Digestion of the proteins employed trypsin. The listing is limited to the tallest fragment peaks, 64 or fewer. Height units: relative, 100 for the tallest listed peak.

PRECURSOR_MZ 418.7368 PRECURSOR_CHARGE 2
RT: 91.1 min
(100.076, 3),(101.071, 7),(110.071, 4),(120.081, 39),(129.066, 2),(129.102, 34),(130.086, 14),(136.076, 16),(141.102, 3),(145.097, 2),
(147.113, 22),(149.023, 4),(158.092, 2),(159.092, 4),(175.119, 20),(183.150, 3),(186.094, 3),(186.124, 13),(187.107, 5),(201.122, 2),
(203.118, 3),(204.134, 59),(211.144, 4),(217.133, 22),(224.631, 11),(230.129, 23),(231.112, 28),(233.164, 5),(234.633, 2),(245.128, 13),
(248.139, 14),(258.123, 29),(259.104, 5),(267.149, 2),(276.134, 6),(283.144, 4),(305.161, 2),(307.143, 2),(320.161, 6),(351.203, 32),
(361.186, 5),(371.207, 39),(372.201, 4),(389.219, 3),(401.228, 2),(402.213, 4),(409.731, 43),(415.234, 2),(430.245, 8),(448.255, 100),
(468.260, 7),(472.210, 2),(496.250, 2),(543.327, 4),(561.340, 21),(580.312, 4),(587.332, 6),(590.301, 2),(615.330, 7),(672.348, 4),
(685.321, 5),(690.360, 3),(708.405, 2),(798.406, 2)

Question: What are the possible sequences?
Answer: QFLPFGK
Assignment confidence: 0.99

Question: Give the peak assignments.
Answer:
147.113 y1
204.134 y2
351.203 y3
448.255 y4
224.631 y4++
561.340 y5
708.405 y6
276.134 b2
389.219 b3
690.360 b6
129.102 y1-H2O
130.086 y1-NH3
186.124 y2-H2O
187.107 y2-NH3
430.245 y4-H2O
258.123 b2-H2O
259.104 b2-NH3
371.207 b3-H2O
468.260 b4-H2O
615.330 b5-H2O
672.348 b6-H2O
101.071 a1
248.139 a2
409.731 p-H2O++
183.150 internal LP-CO
211.144 internal LP
217.133 internal PF-CO
245.128 internal PF
415.234 internal LPFG
120.081 immonium F

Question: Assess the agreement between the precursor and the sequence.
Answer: Taking 418.7369 as the calculated m/z, the error equals -0.2 ppm.

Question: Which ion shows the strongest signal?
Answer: That's y4 at m/z 448.255, in other words the last 4 residues (PFGK), charge 1+.